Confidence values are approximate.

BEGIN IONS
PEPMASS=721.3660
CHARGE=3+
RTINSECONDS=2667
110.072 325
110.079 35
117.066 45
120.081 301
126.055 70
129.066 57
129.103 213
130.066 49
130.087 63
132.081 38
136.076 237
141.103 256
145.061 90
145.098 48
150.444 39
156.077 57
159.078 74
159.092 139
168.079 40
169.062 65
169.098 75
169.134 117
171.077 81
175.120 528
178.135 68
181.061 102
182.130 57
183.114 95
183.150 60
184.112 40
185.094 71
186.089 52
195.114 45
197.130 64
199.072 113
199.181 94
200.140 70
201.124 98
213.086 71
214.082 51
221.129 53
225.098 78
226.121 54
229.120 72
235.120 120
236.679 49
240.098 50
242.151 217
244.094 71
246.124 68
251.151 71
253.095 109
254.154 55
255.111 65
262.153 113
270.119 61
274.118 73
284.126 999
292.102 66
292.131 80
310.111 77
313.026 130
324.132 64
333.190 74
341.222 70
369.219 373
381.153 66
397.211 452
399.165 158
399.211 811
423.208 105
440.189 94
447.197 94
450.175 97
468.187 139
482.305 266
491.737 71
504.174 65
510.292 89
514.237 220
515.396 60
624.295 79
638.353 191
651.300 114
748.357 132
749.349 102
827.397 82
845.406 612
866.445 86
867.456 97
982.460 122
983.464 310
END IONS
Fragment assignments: {"175.120": "y1 +R", "262.153": "y2 +S", "399.211": "y3 +H", "514.237": "y4 +N[Deamidated]", "651.300": "y5 +H", "748.357": "y6 +P", "845.406": "y7 +P", "423.208": "y7²⁺", "982.460": "y8 +H", "491.737": "y8²⁺", "169.098": "b2 +PA", "284.126": "b3 +D", "397.211": "b4 +L", "510.292": "b5 +L", "638.353": "b6 +Q", "827.397": "y7-H2O", "141.103": "a2", "129.066": "int. AG", "159.078": "int. SA", "183.114": "int. LS-H2O", "195.114": "int. PP", "201.124": "int. LS", "225.098": "int. HS", "229.120": "int. DL", "235.120": "int. HP", "242.151": "int. LQ", "244.094": "int. AGD", "253.095": "int. DH", "341.222": "int. LQV", "381.153": "int. AGDH", "110.072": "imm. H"}
Best candidate: PADLLQVLSAGDHPPHN[Deamidated]HSR
Match confidence: 99%
Alternatives: none in contention
Mods: deamidation on N17
Theoretical neutral mass: 2161.0665 Da
Precursor error: +4.5 ppm
Matched intensity: 53%
Cleavages seen: 13 of 19
Observed mass: 2161.076 Da
Order taken from the database: P1-A2, V7-D12

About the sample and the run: Material from Homo sapiens was analysed. For these spectra the fragmentation method was HCD.